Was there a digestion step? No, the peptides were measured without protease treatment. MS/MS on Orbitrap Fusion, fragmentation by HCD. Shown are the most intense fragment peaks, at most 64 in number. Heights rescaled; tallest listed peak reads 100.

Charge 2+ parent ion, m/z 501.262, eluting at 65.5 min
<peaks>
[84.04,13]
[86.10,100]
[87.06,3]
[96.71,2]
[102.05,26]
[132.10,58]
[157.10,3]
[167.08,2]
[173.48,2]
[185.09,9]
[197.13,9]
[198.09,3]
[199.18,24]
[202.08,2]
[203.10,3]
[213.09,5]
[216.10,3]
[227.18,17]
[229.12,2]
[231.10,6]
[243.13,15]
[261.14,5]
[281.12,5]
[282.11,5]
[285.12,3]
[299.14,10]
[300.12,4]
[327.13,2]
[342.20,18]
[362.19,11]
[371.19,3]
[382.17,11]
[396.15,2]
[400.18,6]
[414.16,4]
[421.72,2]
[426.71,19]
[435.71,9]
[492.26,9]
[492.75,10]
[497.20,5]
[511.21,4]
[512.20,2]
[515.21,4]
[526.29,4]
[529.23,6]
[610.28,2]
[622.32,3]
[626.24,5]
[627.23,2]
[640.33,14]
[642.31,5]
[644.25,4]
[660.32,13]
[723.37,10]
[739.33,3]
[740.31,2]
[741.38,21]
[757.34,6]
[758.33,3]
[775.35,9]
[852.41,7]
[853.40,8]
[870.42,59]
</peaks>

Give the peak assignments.
132.10 y(1) +I, 261.14 y(2) +E, 362.19 y(3) +T, 660.32 y(6) +PSN, 775.35 y(7) +D, 227.18 b(2) +IL, 342.20 b(3) +D, 526.29 b(5) +PS, 640.33 b(6) +N, 741.38 b(7) +T, 870.42 b(8) +E, 243.13 y(2)-H2O, 642.31 y(6)-H2O, 757.34 y(7)-H2O, 622.32 b(6)-H2O, 723.37 b(7)-H2O, 852.41 b(8)-H2O, 853.40 b(8)-NH3, 199.18 a(2), 492.26 precursor-H2O^2, 492.75 precursor-NH3^2, 157.10 int(PS-CO), 167.08 int(PS-H2O), 185.09 int(PS), 198.09 int(NT-H2O), 202.08 int(SN), 203.10 int(TE-CO), 213.09 int(DP), 216.10 int(NT), 229.12 int(LD), 231.10 int(TE), 281.12 int(PSN-H2O), 282.11 int(DPS-H2O), 299.14 int(PSN), 300.12 int(DPS), 400.18 int(PSNT), 414.16 int(DPSN), 529.23 int(PSNTE), 84.04 imm. E-H2O, 86.10 imm. L/I, 87.06 imm. N, 102.05 imm. E

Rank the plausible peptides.
ILDPSNTEI
How sure: 99%
Also possible: none found

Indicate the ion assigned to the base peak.
m/z 86.10 represents imm. L/I, namely the immonium ion of leucine or isoleucine.